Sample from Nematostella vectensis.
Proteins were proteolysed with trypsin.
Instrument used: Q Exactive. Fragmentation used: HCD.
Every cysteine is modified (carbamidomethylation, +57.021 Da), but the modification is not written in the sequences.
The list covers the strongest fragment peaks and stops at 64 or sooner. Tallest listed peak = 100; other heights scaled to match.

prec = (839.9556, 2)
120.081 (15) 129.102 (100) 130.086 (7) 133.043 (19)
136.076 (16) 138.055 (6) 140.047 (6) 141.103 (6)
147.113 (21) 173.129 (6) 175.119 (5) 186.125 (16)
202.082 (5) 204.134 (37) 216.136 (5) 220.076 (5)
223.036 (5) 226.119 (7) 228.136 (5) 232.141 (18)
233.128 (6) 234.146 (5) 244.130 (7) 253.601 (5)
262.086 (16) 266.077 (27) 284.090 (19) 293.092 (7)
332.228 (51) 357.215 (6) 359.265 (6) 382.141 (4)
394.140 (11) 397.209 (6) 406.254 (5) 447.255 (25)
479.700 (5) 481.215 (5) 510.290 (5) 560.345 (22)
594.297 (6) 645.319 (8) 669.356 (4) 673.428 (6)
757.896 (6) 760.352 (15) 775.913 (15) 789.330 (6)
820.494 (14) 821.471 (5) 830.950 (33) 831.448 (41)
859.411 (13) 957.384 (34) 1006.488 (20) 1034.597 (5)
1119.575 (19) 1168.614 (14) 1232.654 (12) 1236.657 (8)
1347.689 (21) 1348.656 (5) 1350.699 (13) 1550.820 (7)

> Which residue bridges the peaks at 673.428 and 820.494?
The interval measures 147.066 and matches phenylalanine (F), residue mass 147.068.

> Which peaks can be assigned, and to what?
147.113 y1 +K | 204.134 y2 +G | 332.228 y3 +K | 447.255 y4 +D | 560.345 y5 +L | 673.428 y6 +I | 820.494 y7 +F | 1034.597 y9 +DV | 1236.657 y11 +SD | 1350.699 y12 +N | 1550.820 y14 +SL | 775.913 y14++ | 216.136 b2 +KS | 645.319 b6 | 760.352 b7 +D | 859.411 b8 +V | 1006.488 b9 +F | 1119.575 b10 +I | 1232.654 b11 +L | 1347.689 b12 +D | 129.102 y1-H2O | 130.086 y1-NH3 | 186.125 y2-H2O | 757.896 b14-H2O++ | 830.950 precursor-H2O++ | 831.448 precursor-NH3++ | 202.082 internal NS | 228.136 internal LN | 244.130 internal DK | 357.215 internal LDK | 120.081 imm(F)

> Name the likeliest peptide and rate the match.
KSLNSDDVFILDKGK, secure

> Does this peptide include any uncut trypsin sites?
2 (after K1 and K13).

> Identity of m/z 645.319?
At m/z 645.319 the ion is b6, which denotes the first 6 residues (KSLNSD), charge 1+.

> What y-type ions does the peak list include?
y1, y2, y3, y4, y5, y6, y7, y9, y11, y12 and y14.